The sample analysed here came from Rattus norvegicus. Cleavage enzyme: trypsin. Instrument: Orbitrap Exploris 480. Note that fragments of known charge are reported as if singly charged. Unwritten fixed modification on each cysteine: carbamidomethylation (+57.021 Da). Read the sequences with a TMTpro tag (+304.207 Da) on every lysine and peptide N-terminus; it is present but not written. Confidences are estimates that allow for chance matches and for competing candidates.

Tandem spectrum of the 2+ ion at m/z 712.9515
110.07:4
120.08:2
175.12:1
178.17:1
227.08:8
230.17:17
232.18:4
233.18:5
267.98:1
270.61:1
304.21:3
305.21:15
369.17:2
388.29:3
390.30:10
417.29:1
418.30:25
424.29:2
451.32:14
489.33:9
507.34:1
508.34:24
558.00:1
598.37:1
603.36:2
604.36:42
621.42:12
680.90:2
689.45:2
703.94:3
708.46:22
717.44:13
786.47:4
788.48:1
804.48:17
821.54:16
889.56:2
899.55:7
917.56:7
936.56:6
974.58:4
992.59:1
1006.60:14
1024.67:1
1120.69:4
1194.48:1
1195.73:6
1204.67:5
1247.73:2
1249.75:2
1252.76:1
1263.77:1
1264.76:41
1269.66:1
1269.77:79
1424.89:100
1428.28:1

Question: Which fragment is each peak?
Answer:
451.32 y1 +K
508.34 y2 +G
621.42 y3 +L
708.46 y4 +S
821.54 y5 +I
936.56 y6 +D
418.30 b1 +L
489.33 b2 +A
604.36 b3 +D
717.44 b4 +I
804.48 b5 +S
917.56 b6 +L
974.58 b7 +G
786.47 b5-H2O
899.55 b6-H2O
390.30 a1
689.45 a4
889.56 a6
703.94 precursor-H2O++
1424.89 precursor
305.21 cleaved tag

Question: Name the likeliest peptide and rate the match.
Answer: LADISLGK (very strong, 99%)

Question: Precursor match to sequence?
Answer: The mass error is -0.8 ppm, as the calculated m/z is 712.9521.

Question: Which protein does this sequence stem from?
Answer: Desmoglein-1 (DSG1, Q02413, Homo sapiens), residues 758 to 765; it is shared, with other genes numbering 1.

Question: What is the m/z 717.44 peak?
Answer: The identity of the m/z 717.44 peak is b4: the first 4 residues (LADI), charge 1+.